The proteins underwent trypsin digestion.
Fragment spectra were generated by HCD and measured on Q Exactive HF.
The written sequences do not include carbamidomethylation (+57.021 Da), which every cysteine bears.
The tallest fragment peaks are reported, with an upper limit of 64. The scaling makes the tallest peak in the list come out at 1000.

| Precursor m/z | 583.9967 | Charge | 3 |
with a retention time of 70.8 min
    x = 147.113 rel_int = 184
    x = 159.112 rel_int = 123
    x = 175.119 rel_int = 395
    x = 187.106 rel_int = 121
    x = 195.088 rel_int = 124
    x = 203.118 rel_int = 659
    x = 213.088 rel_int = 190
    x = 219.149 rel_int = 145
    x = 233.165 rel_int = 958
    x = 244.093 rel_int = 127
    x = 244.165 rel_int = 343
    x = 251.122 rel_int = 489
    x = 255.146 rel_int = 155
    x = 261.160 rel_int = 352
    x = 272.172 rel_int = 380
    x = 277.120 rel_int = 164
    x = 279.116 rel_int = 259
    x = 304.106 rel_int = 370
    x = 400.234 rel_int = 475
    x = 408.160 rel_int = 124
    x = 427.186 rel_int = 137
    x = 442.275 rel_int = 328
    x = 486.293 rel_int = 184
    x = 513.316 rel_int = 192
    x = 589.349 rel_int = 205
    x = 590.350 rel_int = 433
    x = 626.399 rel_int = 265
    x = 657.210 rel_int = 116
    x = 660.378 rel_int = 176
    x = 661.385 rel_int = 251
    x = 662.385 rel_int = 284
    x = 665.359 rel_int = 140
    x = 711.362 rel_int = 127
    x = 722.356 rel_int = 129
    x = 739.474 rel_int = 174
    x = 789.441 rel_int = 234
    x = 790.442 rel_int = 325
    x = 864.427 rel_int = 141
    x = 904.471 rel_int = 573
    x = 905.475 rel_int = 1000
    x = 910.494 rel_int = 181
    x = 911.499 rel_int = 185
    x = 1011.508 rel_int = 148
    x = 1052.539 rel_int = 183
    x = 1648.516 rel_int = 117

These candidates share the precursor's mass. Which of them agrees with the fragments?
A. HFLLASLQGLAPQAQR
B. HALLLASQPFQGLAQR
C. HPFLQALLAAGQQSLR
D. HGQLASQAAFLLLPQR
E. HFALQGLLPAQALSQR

HGQLASQAAFLLLPQR (D).

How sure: 98%
Peak labels: y1 175.119 | b2 195.088 | y3 400.234 | y4 513.316 | y5 626.399 | b7 722.356 | y6 739.474 | b9 864.427 | b10 1011.508